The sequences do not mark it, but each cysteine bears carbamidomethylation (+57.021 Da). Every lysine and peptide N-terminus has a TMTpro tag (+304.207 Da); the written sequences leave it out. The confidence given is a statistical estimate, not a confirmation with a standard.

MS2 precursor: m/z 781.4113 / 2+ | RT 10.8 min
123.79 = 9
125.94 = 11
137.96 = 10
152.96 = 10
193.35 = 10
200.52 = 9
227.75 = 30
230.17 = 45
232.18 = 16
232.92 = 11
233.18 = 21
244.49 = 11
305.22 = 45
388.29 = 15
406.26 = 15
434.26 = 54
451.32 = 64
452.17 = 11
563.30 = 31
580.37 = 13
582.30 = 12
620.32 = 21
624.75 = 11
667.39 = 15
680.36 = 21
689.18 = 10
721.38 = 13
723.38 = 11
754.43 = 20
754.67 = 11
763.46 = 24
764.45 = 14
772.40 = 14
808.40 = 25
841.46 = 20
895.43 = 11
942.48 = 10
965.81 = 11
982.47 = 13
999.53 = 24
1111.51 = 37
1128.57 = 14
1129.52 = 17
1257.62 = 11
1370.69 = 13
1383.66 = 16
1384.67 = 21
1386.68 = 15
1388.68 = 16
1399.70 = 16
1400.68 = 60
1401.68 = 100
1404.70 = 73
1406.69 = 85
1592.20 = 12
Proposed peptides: {"EEGTSSSEK": "99%"}
Molecular formula: C52[13C]14H110N12[15N]4O26 | Theoretical neutral mass: 1560.8128 Da | Precursor mass error: -3.1 ppm | Intensity explained: 36% | Cleavages seen: 8 of 8 | Species: Homo sapiens | Residues whose order the peaks leave open: none
Explained peaks:
123.79 = 9 [unassigned]
125.94 = 11 [unassigned]
137.96 = 10 [unassigned]
152.96 = 10 [unassigned]
193.35 = 10 [unassigned]
200.52 = 9 [unassigned]
227.75 = 30 [unassigned]
230.17 = 45 [unassigned]
232.18 = 16 [unassigned]
232.92 = 11 [unassigned]
233.18 = 21 [unassigned]
244.49 = 11 [unassigned]
305.22 = 45 [cleaved tag]
388.29 = 15 [unassigned]
406.26 = 15 [a1]
434.26 = 54 [b1]
451.32 = 64 [y1]
452.17 = 11 [unassigned]
563.30 = 31 [b2]
580.37 = 13 [y2]
582.30 = 12 [unassigned]
620.32 = 21 [b3]
624.75 = 11 [unassigned]
667.39 = 15 [y3]
680.36 = 21 [unassigned]
689.18 = 10 [unassigned]
721.38 = 13 [b4]
723.38 = 11 [unassigned]
754.43 = 20 [y4]
754.67 = 11 [unassigned]
763.46 = 24 [unassigned]
764.45 = 14 [unassigned]
772.40 = 14 [precursor-18^2]
808.40 = 25 [b5]
841.46 = 20 [y5]
895.43 = 11 [b6]
942.48 = 10 [unassigned]
965.81 = 11 [unassigned]
982.47 = 13 [b7]
999.53 = 24 [y7]
1111.51 = 37 [b8]
1128.57 = 14 [y8]
1129.52 = 17 [unassigned]
1257.62 = 11 [unassigned]
1370.69 = 13 [unassigned]
1383.66 = 16 [unassigned]
1384.67 = 21 [unassigned]
1386.68 = 15 [unassigned]
1388.68 = 16 [unassigned]
1399.70 = 16 [unassigned]
1400.68 = 60 [unassigned]
1401.68 = 100 [unassigned]
1404.70 = 73 [unassigned]
1406.69 = 85 [unassigned]
1592.20 = 12 [unassigned]

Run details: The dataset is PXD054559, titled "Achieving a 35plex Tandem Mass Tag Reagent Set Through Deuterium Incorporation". Species: Homo sapiens. Conditions of this sample: material: cells. enzyme=trypsin. The technique used to fragment the peptides was HCD.